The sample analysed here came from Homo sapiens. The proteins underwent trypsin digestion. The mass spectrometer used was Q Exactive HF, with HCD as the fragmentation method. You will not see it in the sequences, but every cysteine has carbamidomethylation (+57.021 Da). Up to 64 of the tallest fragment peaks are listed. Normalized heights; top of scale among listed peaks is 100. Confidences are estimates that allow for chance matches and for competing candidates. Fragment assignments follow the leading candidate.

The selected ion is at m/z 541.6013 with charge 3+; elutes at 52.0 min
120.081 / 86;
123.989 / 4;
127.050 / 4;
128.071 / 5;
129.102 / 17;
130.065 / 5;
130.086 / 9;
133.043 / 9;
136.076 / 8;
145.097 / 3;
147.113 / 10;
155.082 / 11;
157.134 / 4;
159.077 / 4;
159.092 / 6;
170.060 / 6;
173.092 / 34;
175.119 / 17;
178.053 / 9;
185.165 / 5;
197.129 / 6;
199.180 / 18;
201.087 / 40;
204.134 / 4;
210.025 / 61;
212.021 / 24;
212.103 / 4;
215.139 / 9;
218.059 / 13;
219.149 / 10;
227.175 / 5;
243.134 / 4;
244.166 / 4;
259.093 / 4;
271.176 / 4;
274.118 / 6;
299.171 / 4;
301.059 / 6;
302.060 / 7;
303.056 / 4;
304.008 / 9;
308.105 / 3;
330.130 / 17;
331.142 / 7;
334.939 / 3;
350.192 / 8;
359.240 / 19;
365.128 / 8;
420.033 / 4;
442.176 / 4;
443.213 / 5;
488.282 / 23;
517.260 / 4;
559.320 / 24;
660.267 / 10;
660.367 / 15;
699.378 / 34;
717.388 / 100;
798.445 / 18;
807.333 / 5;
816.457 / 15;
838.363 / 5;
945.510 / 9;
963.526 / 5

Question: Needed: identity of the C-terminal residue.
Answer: R = arginine.

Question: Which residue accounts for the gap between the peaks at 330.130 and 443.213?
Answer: A difference of 113.083 is observed; it matches leucine or isoleucine (L/I), residue mass 113.084.

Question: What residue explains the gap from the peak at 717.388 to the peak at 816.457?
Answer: For a gap of 99.069, the match is valine (V), with residue mass 99.068.

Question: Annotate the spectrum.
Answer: 175.119 [y1], 359.240 [y3], 488.282 [y4], 559.320 [y5], 660.367 [y6], 717.388 [y7], 816.457 [y8], 963.526 [y9], 201.087 [b2], 330.130 [b3], 443.213 [b4], 660.267 [b6], 807.333 [b7], 271.176 [y2-NH3], 699.378 [y7-H2O], 350.192 [y7-H2O 2+], 798.445 [y8-H2O], 945.510 [y9-H2O], 173.092 [a2], 159.077 [internal GT], 215.139 [internal EL-CO], 218.059 [internal GC], 243.134 [internal EL], 259.093 [internal EE], 308.105 [internal CF], 331.142 [internal LGC], 365.128 [internal GCF], 120.081 [F immonium], 133.043 [C(cam) immonium]

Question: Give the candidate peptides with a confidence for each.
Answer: AEELGCFVGTAEALR
Probability correct: 99%

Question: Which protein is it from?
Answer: Oxytocin-neurophysin 1 (OXT, P01178), residues 60 to 74.